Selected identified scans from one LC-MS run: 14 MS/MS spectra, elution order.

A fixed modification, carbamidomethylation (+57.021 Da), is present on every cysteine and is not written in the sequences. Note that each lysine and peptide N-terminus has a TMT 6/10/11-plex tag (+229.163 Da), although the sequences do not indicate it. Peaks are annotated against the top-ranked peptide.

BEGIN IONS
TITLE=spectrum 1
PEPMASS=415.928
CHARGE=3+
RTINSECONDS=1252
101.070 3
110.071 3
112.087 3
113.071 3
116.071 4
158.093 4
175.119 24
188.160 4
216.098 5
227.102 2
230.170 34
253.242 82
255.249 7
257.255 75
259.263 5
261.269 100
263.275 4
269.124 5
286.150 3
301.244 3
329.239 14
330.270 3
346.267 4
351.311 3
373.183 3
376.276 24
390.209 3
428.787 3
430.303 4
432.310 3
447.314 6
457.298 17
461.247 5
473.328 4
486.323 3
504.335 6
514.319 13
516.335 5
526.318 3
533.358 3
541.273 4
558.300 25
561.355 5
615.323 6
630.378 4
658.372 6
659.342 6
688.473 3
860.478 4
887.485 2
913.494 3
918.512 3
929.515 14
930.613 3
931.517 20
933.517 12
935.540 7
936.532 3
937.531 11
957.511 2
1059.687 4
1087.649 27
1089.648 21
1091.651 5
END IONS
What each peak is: 175.12 y1, 390.21 y3, 461.25 y4, 558.30 y5, 659.34 y6, 688.47 b2, 428.79 b4(2+), 158.09 y1-17, 286.15 y2-17, 373.18 y3-17, 541.27 y5-17, 101.07 imm. Q, 112.09 imm. R-17, 230.17 intact tag
Rank 1: KTPASQR
Probability correct: 90%
Monoisotopic mass: 1244.7607 Da

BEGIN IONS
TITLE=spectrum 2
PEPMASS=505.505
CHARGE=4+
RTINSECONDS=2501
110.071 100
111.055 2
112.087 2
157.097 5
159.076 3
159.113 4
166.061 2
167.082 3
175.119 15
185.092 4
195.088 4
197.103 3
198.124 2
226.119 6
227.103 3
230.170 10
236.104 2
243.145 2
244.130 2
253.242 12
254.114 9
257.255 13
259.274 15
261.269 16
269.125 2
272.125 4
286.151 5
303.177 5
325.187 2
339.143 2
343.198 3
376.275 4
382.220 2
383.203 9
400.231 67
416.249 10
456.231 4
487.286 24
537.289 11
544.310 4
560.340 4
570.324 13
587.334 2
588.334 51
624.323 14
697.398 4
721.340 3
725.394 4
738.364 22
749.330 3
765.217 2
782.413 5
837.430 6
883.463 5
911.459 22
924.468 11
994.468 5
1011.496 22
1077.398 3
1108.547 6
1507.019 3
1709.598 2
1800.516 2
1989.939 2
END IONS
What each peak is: 175.12 y1, 303.18 y2, 400.23 y3, 537.29 y4, 624.32 y5, 738.36 y6, 837.43 y7, 924.47 y8, 1011.50 y9, 1108.55 y10, 416.25 b1, 487.29 b2, 588.33 b3, 725.39 b4, 782.41 b5, 911.46 b6, 456.23 b6(2+), 286.15 y2-17, 382.22 y3-18, 383.20 y3-17, 721.34 y6-17, 994.47 y9-17, 570.32 b3-18, 560.34 a3, 697.40 a4, 883.46 a6, 157.10 int PS-28, 167.08 int PS-18, 185.09 int PS, 195.09 int HG, 198.12 int PQ-28, 226.12 int PQ, 227.10 int EP, 254.11 int PSS-18, 272.13 int PSS, 339.14 int NSH, 110.07 imm. H, 112.09 imm. R-17, 230.17 intact tag
Rank 1: WATHGEPSSVNSHPQR
Probability correct: 99%
Monoisotopic mass: 2017.9921 Da

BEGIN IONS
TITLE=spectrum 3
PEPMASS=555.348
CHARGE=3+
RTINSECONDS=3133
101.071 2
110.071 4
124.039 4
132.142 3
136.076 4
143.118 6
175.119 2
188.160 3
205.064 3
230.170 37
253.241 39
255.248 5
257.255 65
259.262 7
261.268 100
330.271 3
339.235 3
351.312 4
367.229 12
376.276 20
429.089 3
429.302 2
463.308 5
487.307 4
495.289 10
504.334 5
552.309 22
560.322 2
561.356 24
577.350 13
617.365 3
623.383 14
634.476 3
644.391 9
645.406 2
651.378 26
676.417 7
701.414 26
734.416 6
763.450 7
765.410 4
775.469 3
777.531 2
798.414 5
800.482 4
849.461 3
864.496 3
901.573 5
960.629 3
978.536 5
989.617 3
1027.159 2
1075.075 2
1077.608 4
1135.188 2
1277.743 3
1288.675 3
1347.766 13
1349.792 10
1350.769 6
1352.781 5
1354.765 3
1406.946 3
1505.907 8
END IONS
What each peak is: 376.28 y1, 463.31 y2, 577.35 y3, 676.42 y4, 763.45 y5, 864.50 y6, 978.54 y7, 1077.61 y8, 560.32 y3-17, 230.17 intact tag
Rank 1: KVNTSVNSK
Probability correct: 90%
Monoisotopic mass: 1663.0237 Da

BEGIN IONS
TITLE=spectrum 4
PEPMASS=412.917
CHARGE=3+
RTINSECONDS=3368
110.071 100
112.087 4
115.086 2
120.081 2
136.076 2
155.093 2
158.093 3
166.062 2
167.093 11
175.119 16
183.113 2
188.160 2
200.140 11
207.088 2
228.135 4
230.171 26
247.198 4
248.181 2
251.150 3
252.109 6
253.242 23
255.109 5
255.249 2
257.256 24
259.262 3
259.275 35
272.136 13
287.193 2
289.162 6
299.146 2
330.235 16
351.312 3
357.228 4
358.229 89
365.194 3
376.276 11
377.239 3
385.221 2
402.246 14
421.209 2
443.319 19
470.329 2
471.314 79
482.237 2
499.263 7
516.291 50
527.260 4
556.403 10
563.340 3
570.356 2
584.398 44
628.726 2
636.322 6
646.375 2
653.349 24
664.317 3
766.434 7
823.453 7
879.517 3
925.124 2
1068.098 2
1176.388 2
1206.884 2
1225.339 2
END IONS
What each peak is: 175.12 y1, 289.16 y2, 402.25 y3, 516.29 y4, 653.35 y5, 766.43 y6, 879.52 y7, 358.23 b1, 471.31 b2, 584.40 b3, 158.09 y1-17, 272.14 y2-17, 385.22 y3-17, 499.26 y4-17, 636.32 y5-17, 330.24 a1, 443.32 a2, 556.40 a3, 200.14 int NI-28, 228.14 int NI, 251.15 int LH, 252.11 int HN, 365.19 int LHN, 110.07 imm. H, 112.09 imm. R-17, 230.17 intact tag
Rank 1: QLLHNINR
Probability correct: 99%
Monoisotopic mass: 1235.7301 Da

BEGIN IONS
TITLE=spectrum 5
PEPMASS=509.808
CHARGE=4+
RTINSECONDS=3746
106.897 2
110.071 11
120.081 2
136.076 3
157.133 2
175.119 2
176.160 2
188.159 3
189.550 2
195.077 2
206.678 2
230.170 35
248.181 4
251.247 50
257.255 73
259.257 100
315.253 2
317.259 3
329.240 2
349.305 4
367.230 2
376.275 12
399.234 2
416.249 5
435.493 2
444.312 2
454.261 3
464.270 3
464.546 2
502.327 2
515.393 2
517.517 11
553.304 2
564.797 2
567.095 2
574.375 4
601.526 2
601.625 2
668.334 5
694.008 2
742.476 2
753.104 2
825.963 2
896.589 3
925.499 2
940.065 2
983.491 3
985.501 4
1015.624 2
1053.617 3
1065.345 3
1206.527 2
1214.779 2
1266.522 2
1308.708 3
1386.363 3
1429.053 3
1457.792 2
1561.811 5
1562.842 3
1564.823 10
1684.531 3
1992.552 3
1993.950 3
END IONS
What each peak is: 376.28 y1, 896.59 y3, 416.25 b1, 553.30 b2, 668.33 b3, 110.07 imm. H, 136.08 imm. Y, 230.17 intact tag
Rank 1: WHDKDYKK
Probability correct: 90%
Monoisotopic mass: 2035.2026 Da

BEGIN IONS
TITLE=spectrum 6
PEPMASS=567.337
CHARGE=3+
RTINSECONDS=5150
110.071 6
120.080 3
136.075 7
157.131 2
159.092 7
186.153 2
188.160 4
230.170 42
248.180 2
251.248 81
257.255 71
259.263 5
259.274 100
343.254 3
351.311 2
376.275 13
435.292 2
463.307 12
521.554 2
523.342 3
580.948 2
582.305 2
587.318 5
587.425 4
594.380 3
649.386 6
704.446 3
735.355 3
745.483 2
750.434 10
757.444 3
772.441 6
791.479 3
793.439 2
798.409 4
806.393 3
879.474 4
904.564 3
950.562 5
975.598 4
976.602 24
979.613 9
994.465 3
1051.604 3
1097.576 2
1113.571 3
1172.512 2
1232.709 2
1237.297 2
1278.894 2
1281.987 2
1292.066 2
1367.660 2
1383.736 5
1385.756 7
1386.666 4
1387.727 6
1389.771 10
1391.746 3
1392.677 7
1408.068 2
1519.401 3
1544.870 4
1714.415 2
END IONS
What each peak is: 376.28 y1, 463.31 y2, 649.39 y3, 750.43 y4, 879.47 y5, 1113.57 y7, 587.43 b1, 950.56 b4, 1051.60 b5, 136.08 imm. Y, 159.09 imm. W, 230.17 intact tag
Rank 1: KAYETWSK
Probability correct: 90%
Monoisotopic mass: 1698.9913 Da

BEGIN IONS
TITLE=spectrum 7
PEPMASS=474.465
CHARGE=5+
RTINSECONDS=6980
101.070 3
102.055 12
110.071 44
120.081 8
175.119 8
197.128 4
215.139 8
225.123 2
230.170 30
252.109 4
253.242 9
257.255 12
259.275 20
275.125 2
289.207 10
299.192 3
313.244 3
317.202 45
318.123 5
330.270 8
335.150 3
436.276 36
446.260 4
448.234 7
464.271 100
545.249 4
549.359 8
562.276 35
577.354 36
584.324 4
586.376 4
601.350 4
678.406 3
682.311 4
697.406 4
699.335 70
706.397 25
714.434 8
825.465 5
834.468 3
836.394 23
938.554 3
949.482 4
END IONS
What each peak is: 175.12 y1, 335.15 y2, 448.23 y3, 562.28 y4, 699.34 y5, 836.39 y6, 949.48 y7, 317.20 b1, 464.27 b2, 577.35 b3, 706.40 b4, 318.12 y2-17, 545.25 y4-17, 682.31 y5-17, 446.26 b2-18, 289.21 a1, 436.28 a2, 549.36 a3, 678.41 a4, 252.11 int HN, 275.13 int HH, 586.38 int DKL, 601.35 int QDK, 714.43 int LQDK, 101.07 imm. Q, 102.06 imm. E, 110.07 imm. H, 120.08 imm. F, 230.17 intact tag
Rank 1: SFIELQDKLHHNLCR
Probability correct: 99%
Monoisotopic mass: 2367.2887 Da

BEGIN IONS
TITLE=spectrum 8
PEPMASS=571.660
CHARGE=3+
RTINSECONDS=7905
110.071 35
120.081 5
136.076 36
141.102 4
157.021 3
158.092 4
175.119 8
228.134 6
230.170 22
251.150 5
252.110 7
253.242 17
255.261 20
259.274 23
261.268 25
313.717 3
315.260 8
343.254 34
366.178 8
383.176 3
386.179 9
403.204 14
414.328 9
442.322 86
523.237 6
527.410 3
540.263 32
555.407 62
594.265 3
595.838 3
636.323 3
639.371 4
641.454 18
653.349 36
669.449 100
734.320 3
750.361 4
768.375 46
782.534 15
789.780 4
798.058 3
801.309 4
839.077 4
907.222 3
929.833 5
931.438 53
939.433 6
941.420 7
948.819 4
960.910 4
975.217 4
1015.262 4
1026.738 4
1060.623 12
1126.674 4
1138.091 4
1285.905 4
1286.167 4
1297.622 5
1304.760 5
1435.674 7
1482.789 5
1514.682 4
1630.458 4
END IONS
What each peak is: 175.12 y1, 403.20 y3, 540.26 y4, 653.35 y5, 768.38 y6, 931.44 y7, 636.32 y10(2+), 343.25 b1, 442.32 b2, 555.41 b3, 669.45 b4, 782.53 b5, 1060.62 b7, 158.09 y1-17, 386.18 y3-17, 523.24 y4-17, 750.36 y6-18, 315.26 a1, 414.33 a2, 527.41 a3, 641.45 a4, 228.13 int IN, 251.15 int LH, 252.11 int HN, 366.18 int DLH, 110.07 imm. H, 136.08 imm. Y, 230.17 intact tag
Rank 1: LVINIYDLHNNR
Probability correct: 99%
Monoisotopic mass: 1711.9572 Da

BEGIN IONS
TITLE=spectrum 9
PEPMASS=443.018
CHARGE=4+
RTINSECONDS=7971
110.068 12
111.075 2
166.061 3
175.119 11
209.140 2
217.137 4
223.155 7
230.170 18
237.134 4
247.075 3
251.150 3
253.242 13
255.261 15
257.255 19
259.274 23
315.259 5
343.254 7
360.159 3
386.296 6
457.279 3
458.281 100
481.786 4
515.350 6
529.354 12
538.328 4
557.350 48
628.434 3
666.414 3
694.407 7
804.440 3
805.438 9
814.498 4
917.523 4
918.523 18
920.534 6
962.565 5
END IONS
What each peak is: 175.12 y1, 962.57 y6, 481.79 y6(2+), 538.33 y7(2+), 343.25 b1, 458.28 b2, 557.35 b3, 694.41 b4, 515.35 y2-17, 628.43 y3-17, 814.50 y5-17, 315.26 a1, 529.35 a3, 666.41 a4, 209.14 int VH-28, 223.16 int HI-28, 237.13 int VH, 247.08 int MD, 251.15 int HI, 360.16 int IMD, 230.17 intact tag
Rank 1: IDVHIMDALKR
Probability correct: 99%
Monoisotopic mass: 1768.0435 Da

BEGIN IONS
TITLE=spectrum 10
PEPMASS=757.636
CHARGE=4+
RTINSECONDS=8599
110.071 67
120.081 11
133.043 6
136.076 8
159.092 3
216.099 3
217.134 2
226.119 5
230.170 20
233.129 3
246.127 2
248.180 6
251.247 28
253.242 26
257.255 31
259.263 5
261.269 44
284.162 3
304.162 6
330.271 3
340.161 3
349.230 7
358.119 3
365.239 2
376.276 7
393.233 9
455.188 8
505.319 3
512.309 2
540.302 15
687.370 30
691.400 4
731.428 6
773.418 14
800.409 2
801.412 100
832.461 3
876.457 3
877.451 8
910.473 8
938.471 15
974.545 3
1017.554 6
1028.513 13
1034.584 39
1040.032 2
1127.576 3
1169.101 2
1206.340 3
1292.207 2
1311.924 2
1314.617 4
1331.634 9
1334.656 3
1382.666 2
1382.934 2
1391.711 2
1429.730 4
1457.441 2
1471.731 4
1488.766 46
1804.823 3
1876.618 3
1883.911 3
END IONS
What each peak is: 304.16 y2, 1034.58 y6, 1391.71 y9, 1488.77 y10, 393.23 b1, 540.30 b2, 687.37 b3, 801.41 b4, 938.47 b5, 1017.55 y6-17, 1471.73 y10-17, 365.24 a1, 512.31 a2, 773.42 a4, 910.47 a5, 216.10 int NT, 226.12 int PQ, 340.16 int PQN, 455.19 int PQND, 731.43 int PFKE, 110.07 imm. H, 120.08 imm. F, 133.04 imm. C(cam), 136.08 imm. Y, 230.17 intact tag
Rank 1: YFFNHINTCLPQNDPFKEER
Probability correct: 90%
Monoisotopic mass: 3026.5115 Da

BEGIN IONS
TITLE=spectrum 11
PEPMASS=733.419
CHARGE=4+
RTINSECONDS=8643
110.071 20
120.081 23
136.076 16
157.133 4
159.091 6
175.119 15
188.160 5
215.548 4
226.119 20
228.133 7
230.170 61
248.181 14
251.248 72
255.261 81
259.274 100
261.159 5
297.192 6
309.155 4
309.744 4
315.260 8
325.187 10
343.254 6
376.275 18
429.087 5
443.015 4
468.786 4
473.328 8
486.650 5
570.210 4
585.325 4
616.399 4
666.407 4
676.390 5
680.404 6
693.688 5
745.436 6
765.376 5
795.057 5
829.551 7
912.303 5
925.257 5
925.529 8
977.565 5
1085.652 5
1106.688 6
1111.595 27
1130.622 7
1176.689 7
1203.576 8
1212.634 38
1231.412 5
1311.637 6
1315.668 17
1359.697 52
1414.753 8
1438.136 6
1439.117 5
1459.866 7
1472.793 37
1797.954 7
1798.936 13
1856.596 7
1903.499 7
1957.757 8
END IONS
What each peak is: 175.12 y1, 925.53 y5, 1111.60 y7, 1212.63 y8, 1359.70 y9, 1472.79 y10, 343.25 b1, 829.55 b3, 680.40 b9(2+), 616.40 y3-17, 745.44 y4-17, 315.26 a1, 226.12 int PGA, 228.13 int GAV, 325.19 int PGAV, 120.08 imm. F, 136.08 imm. Y, 230.17 intact tag
Rank 1: IKEFGTPGAVLFTGEYEKTR
Probability correct: 90%
Monoisotopic mass: 2929.6522 Da

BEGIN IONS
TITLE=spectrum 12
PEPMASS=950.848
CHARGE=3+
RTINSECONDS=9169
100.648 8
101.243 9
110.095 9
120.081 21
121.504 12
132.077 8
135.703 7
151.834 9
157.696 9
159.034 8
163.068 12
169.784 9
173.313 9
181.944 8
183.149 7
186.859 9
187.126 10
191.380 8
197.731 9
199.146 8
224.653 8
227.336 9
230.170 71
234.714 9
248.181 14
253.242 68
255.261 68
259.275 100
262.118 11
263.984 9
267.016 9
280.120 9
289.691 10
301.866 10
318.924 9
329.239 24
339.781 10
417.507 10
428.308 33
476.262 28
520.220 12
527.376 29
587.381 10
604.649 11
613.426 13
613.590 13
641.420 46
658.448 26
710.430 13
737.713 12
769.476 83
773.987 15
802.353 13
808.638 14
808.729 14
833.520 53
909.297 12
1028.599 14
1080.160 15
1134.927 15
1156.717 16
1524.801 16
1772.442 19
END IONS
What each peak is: 476.26 y4, 833.52 y5, 329.24 b1, 428.31 b2, 527.38 b3, 641.42 b4, 769.48 b5, 613.43 a4, 120.08 imm. F, 230.17 intact tag
Rank 1: VVVNQPISFNFQGQDDKPGFR
Probability correct: 90%
Monoisotopic mass: 2849.5230 Da

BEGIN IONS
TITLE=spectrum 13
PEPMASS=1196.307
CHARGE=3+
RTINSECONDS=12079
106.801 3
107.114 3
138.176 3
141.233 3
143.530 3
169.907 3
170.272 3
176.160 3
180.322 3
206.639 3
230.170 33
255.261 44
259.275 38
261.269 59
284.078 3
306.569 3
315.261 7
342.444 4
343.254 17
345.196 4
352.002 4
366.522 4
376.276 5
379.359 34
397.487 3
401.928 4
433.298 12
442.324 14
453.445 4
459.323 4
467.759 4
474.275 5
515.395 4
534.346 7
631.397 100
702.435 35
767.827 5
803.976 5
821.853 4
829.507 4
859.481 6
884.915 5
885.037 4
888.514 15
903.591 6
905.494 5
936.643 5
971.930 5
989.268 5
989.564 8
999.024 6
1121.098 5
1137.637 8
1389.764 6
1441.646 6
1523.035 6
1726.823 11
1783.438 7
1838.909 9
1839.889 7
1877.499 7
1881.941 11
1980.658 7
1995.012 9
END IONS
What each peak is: 376.28 y1, 433.30 y2, 534.35 y3, 631.40 y4, 702.44 y5, 888.51 y6, 989.56 y7, 343.25 b1, 442.32 b2, 315.26 a1, 230.17 intact tag
Rank 1: LVASGMKDEASYGDIIVENFTWAPTGK
Probability correct: 90%
Monoisotopic mass: 3585.8998 Da

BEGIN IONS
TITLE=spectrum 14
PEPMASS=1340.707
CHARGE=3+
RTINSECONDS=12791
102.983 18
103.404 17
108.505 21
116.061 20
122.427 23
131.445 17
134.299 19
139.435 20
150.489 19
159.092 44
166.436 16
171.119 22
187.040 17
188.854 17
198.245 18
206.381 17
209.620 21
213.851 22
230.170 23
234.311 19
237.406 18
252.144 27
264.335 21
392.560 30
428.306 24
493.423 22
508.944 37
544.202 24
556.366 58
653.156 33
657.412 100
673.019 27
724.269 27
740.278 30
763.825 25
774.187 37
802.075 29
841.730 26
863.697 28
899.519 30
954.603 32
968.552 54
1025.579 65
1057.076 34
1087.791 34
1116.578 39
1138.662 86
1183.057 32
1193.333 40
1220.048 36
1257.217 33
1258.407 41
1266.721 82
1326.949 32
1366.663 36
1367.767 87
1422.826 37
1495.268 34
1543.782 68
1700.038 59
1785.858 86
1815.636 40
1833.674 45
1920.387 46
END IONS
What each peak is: 1116.58 y10, 428.31 b2, 556.37 b3, 657.41 b4, 968.55 b7, 1025.58 b8, 1138.66 b9, 1266.72 b10, 1367.77 b11, 159.09 imm. W, 230.17 intact tag
Rank 1: VVQTPVDGIQTPTWILAADGADIQNAHASLSEIGFR
Probability correct: 90%
Monoisotopic mass: 4019.0955 Da

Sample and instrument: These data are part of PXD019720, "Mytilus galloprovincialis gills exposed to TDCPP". Organism: Mytilus galloprovincialis. Sample details: run type: fraction series; material: gills; mixed conditions: control, solvent control (acetone) and TDCPP 10 µg/L at 7 and 28 days; extract: high pH reversed-phase peptide fraction; fraction: fraction 7. Digestion of the proteins employed trypsin. Mass spectrometer: LTQ Orbitrap Elite.